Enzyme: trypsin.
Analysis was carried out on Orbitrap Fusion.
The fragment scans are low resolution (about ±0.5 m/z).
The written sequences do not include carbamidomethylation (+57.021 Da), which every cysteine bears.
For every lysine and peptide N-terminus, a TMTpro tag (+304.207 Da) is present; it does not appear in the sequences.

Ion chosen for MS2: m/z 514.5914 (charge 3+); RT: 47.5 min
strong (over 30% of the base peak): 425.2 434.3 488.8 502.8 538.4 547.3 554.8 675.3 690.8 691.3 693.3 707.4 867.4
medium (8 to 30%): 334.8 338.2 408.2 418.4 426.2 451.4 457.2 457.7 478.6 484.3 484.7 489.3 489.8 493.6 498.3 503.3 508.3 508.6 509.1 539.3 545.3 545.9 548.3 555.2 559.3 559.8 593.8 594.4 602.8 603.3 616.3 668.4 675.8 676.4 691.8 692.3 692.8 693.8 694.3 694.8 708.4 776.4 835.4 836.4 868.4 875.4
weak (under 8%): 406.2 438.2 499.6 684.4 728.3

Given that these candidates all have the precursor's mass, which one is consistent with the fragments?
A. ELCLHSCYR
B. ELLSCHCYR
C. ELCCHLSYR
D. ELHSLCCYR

C. Matches (b and y ions) = 10 for A, 7 for B, 16 for C and 7 for D.

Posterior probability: 99%
Ion assignments:
  338.2 y2 +YR
  425.2 y3 +S
  538.4 y4 +L
  675.3 y5 +H
  835.4 y6 +C
  418.4 y6(2+)
  498.3 y7(2+) +C
  554.8 y8(2+) +L
  547.3 b2 +EL
  707.4 b3 +C
  867.4 b4 +C
  502.8 b5(2+) +H
  559.3 b6(2+) +L
  602.8 b7(2+) +S
  684.4 b8(2+) +Y
  408.2 y3-NH3
  406.2 a1
  434.3 b4(2+) or b1
  426.2 y3 isotope
  539.3 y4 isotope
  548.3 b2 isotope
  708.4 b3 isotope
  836.4 y6 isotope
  868.4 b4 isotope